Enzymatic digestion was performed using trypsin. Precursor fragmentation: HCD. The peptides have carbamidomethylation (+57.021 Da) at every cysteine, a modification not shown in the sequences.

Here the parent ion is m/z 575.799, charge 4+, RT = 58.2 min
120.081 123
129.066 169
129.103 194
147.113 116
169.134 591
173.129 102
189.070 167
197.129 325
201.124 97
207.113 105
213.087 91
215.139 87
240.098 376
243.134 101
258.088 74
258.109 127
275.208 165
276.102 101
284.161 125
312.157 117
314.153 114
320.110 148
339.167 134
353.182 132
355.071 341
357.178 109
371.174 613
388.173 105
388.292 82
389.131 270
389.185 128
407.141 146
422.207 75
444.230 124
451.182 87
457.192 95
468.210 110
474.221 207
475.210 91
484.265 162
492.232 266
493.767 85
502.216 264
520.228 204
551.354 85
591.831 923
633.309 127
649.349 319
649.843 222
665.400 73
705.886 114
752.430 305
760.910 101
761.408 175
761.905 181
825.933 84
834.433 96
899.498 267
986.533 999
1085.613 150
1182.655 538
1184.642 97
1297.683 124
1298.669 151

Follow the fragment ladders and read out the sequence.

At charge 4+, a precursor m/z of 575.799 gives a neutral mass of 2299.167 Da.

In the y series, reading runs from the C-terminus and begins at water plus a proton (19.018):
y1 147.113: +128.095 = K
y2 275.208: +128.095 = K
y3 388.292: +113.084 = L/I
y4 551.354: +163.062 = Y
y5 665.400: +114.046 = N
y6 752.430: +87.030 = S
y7 899.498: +147.068 = F
y8 986.533: +87.035 = S
y9 1085.613: +99.080 = V
y10 1182.655: +97.042 = P
y11 1297.683: +115.028 = D
Taking the last y ion from MH+ leaves 1002.49 = a gap, not read here

Start at 1.007 (a proton) and follow the b series from the N-terminus:
b2 189.070: +188.063 = a mass that would fit G + M, or S + T
b3 320.110: +131.040 = M
b4 407.141: +87.031 = S
b5 520.228: +113.087 = L/I
b6 633.309: +113.081 = L/I

From b 633.309, y 1297.683 and the neutral mass: 370.19 = a gap, not read here

Putting the steps together: {188.063}MSLL{370.19}DPVSFSNYLKK. This is not a full sequence. Read L as L or I.

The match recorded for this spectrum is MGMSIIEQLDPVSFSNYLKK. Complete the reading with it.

188.063 Da is MG, whose residues add up to 188.062.
370.19 Da is EQL, whose residues add up to 370.185.
Total: 2299.159 Da calculated, 2299.167 Da from the precursor.

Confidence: 0.99
Matched peaks: 120.081 [F immonium], 129.103 [y1-H2O], 147.113 [y1], 169.134 [int PV-CO], 173.129 [int SI-CO], 189.070 [b2], 197.129 [int PV], 201.124 [int SI], 213.087 [int DP], 215.139 [int IE-CO], 240.098 [int EQ-H2O], 243.134 [int IE], 258.109 [int EQ], 275.208 [y2], 276.102 [int GMS], 284.161 [int PVS], 312.157 [int DPV], 320.110 [b3], 357.178 [int QLD], 388.292 [y3], 389.131 [b4-H2O], 389.185 [int GMSI], 407.141 [b4], 492.232 [a5], 493.767 [y8++], 502.216 [b5-H2O], 520.228 [b5], 551.354 [y4], 591.831 [y10++], 633.309 [b6], 649.349 [y11++], 665.400 [y5], 705.886 [y12++], 752.430 [y6], 760.910 [y13-H2O++], 761.408 [y13-NH3++], 761.905 [y13-NH3++ isotope], 825.933 [y14-NH3++], 834.433 [y14++], 899.498 [y7], 986.533 [y8], 1085.613 [y9], 1182.655 [y10], 1297.683 [y11]